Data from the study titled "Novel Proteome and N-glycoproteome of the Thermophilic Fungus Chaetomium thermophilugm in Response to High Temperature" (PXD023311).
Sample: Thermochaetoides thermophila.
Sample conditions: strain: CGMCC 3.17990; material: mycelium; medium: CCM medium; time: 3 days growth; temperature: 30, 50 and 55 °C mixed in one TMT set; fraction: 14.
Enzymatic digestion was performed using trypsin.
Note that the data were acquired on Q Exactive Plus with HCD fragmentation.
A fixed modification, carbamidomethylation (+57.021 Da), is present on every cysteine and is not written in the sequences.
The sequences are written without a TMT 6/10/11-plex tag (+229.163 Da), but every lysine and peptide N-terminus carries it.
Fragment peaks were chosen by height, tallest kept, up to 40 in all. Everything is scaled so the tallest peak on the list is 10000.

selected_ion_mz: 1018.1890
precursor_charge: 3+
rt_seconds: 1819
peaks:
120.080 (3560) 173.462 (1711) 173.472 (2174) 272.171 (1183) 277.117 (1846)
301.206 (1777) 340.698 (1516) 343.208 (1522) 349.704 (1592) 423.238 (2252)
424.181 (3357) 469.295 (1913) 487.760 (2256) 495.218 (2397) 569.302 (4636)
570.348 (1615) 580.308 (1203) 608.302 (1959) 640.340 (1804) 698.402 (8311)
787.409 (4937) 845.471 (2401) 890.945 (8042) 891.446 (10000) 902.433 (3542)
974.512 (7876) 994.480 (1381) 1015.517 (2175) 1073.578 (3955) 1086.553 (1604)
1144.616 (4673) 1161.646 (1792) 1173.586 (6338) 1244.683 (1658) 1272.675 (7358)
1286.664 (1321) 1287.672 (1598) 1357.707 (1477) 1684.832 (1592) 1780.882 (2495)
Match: APATQFEVAQPPNDAISAIDFAPEAPR
Assignment confidence: very strong
PTMs: only the fixed ones | Precursor mass error: -1.7 ppm | Share of listed intensity explained: 86% | Protein: Uncharacterized protein (CTHT_0034550, G0S6D7) | Taxon: Chaetomium thermophilum | Neutral mass: 3051.545 Da | Stretches of unproven order: P2-A3, P11-D14, P23-E24, P26-R27
Peak annotations: y2 (272.171), y3 (343.208), y5 (569.302), y6 (640.340), y7 (787.409), y8 (902.433), y9 (1015.517), y10 (1086.553), y11 (1173.586), y12 (1286.664), y13 (1357.707), y17 (1780.882), y17^2+ (890.945), b1 (301.206), b3 (469.295), b4 (570.348), b5 (698.402), b6 (845.471), b7 (974.512), b8 (1073.578), b9 (1144.616), b10 (1272.675), a10 (1244.683), int FE (277.117), int PPND (424.181), int PPNDA (495.218), int PPNDAI (608.302), immonium F (120.080), y17^2+ isotope (891.446), y12 isotope (1287.672)